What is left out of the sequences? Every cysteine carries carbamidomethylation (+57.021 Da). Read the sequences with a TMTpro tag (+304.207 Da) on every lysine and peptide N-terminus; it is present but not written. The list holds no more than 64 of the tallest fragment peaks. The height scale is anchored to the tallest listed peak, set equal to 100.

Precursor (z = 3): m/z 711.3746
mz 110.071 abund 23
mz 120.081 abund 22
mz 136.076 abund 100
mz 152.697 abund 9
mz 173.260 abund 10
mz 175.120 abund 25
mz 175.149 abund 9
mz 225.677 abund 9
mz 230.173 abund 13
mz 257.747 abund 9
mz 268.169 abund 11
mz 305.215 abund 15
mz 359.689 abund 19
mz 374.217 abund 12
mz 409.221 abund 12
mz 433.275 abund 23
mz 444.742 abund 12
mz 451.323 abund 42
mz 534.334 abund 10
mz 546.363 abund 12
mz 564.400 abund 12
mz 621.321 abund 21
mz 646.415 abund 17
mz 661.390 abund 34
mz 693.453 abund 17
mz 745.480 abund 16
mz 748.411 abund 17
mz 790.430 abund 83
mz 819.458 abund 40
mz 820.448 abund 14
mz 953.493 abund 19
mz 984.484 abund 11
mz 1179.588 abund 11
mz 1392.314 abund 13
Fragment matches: [(120.08, "imm. F"), (136.08, "imm. Y"), (175.12, "y_1+"), (305.22, "intact tag"), (374.22, "y_3+"), (433.28, "b_1+"), (546.36, "b_2+"), (661.39, "b_3+"), (748.41, "y_6+"), (790.43, "b_4+"), (819.46, "y_7+"), (953.49, "b_5+")]
Potential peptides:
1. QLDEYSSSVANFLQAR (almost certain, 99%)
Elemental formula: C87[13C]7H147N23[15N]2O31
Monoisotopic mass: 2131.0870 Da
Matched intensity: 56%
Protein: Long-chain fatty acid transport protein 4 (Slc27a4, Q91VE0)
Residues: 106-121
Species: Mus musculus
Observed mass: 2131.102 Da

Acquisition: The analysed material came from Mus musculus. Sample conditions: material: medial prefrontal cortex. Digestion of the proteins employed trypsin. The mass spectrometer was Orbitrap Fusion Lumos.